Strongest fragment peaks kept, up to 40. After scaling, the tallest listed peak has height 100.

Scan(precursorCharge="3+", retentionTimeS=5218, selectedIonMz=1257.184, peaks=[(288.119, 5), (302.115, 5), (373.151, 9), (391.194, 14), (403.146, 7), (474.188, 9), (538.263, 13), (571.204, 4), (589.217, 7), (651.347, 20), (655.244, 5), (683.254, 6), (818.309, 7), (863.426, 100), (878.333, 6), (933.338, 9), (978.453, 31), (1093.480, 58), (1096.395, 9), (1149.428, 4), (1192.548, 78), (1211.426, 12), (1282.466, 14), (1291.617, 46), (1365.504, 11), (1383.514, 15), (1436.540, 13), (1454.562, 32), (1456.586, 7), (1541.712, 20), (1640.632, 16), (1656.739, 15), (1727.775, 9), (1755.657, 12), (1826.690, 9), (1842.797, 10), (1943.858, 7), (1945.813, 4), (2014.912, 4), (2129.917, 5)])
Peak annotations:
391.19  y3 +SER
538.26  y4 +F
651.35  y5 +L
863.43  y7 +PD
978.45  y8 +D
1093.48  y9 +D
1192.55  y10 +V
1291.62  y11 +V
1541.71  y13 +SY
1656.74  y14 +D
1727.78  y15 +A
1842.80  y16 +D
1943.86  y17 +T
2129.92  y19 +DA
655.24  b5
818.31  b6 +Y
933.34  b7 +D
1096.40  b8 +Y
1211.43  b9 +D
1282.47  b10 +A
1383.51  b11 +T
1454.56  b12 +A
1640.63  b13 +W
1755.66  b14 +D
878.33  b14^2
1826.69  b15 +A
1365.50  b11-H2O
683.25  b11-H2O^2
1436.54  b12-H2O
1149.43  b20-H2O^2
288.12  internal DAT
302.12  internal WD
373.15  internal AWD
403.15  internal DATD
ID: WSDEHYDYDATAWDATDADSYVVDDPDLFSER
Confidence: confident
PTMs: none
Formula: C166H221N39O63
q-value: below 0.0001
Protein: TonB-dependent receptor (Pden_1368, A1B1S5)
Species: Paracoccus denitrificans
Observed mass: 3768.530 Da
Stretches of unproven order: W1-H5, S20-Y21, P26-D27, S30-R32

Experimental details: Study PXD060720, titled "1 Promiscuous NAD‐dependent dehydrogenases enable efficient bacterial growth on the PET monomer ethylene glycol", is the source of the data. Organism of origin: Paracoccus denitrificans SD1. Sample details: material: cells. Digestion: trypsin. The spectra come from Orbitrap Exploris 480, and fragmentation was by HCD.